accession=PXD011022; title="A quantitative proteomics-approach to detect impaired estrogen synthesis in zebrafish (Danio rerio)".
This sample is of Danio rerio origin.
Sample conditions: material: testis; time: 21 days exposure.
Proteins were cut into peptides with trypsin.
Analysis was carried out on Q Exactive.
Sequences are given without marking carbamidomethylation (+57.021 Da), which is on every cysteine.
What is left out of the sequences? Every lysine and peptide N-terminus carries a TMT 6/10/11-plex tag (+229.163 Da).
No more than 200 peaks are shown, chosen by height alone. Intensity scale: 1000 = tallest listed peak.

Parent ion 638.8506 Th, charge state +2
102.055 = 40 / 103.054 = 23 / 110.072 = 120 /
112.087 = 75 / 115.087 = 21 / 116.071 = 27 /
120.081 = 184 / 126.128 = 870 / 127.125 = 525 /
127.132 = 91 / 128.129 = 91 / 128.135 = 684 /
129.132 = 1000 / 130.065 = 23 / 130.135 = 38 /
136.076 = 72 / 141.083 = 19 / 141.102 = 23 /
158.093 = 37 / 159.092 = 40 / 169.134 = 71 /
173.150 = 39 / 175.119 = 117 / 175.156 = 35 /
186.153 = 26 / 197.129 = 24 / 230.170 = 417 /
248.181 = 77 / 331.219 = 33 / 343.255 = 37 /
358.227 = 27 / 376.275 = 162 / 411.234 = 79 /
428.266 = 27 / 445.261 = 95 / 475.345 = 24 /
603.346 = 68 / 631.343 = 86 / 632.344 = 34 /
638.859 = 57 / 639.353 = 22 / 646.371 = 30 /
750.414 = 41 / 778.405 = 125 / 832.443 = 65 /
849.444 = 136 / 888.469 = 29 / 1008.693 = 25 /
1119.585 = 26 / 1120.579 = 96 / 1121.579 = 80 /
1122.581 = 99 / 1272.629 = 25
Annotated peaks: 175.119 y1, 428.266 y4, 646.371 y6, 832.443 y7, 331.219 b1, 445.261 b2, 631.343 b3, 778.405 b4, 849.444 b5, 158.093 y1-NH3, 411.234 y4-NH3, 603.346 a3, 750.414 a4, 112.087 immonium R-NH3, 120.081 immonium F, 159.092 immonium W, 230.170 tag ion, 126.128 tag reporter, 127.125 tag reporter, 127.132 tag reporter, 128.129 tag reporter, 128.135 tag reporter, 129.132 tag reporter, 130.135 tag reporter, 632.344 b3 isotope
Leading candidate: TNWFAPVGR - 0.99
Theoretical neutral mass: 1275.6927 Da; Error: -4.7 ppm; Share of listed intensity explained: 79%; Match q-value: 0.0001; Observed mass: 1275.687 Da; Order not shown by the fragments: P6-G8